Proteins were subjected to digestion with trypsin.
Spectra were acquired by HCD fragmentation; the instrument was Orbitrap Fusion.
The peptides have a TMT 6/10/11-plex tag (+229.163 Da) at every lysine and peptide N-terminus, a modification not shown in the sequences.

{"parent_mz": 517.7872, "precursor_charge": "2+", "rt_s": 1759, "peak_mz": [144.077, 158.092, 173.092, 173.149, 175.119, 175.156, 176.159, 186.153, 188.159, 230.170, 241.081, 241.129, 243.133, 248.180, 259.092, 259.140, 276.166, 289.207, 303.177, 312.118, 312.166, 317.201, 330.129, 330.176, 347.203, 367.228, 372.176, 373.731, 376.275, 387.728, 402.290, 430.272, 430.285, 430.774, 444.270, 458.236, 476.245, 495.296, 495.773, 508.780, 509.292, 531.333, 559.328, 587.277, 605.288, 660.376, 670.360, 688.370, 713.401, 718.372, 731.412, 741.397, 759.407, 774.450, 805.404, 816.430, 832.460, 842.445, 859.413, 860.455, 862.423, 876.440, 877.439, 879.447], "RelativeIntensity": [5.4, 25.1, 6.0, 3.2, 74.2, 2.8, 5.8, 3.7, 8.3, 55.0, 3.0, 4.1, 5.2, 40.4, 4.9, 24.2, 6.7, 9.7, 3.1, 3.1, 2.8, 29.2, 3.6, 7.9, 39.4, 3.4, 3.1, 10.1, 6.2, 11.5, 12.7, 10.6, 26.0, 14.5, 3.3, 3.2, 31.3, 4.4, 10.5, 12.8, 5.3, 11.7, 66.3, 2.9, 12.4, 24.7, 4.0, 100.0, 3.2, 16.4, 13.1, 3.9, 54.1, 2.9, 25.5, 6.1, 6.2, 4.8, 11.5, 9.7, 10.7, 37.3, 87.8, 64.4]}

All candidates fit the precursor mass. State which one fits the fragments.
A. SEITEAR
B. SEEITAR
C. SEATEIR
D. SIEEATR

Choice D, SIEEATR.

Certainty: very high
Fragment annotation:
m/z 688.370: b4
m/z 175.119: y1
m/z 559.328: b3
m/z 230.170: cleaved tag
m/z 759.407: b5
m/z 347.203: y3
m/z 476.245: y4
m/z 317.201: b1
m/z 430.285: b2
m/z 158.092: y1-NH3
m/z 660.376: a4
m/z 259.140: y2-NH3
m/z 718.372: y6
m/z 731.412: a5
m/z 508.780: precursor-H2O²⁺
m/z 402.290: a2
m/z 605.288: y5
m/z 531.333: a3
m/z 860.455: b6
m/z 289.207: a1
m/z 330.176: y3-NH3
m/z 276.166: y2
m/z 832.460: a6
m/z 173.092: internal AT
m/z 243.133: internal IE
m/z 259.092: internal EE
m/z 842.445: b6-H2O
m/z 670.360: b4-H2O
m/z 741.397: b5-H2O
m/z 330.129: internal EEA
m/z 458.236: y4-H2O
m/z 312.118: internal EEA-H2O
m/z 372.176: internal IEE
m/z 241.081: internal EE-H2O
m/z 587.277: y5-H2O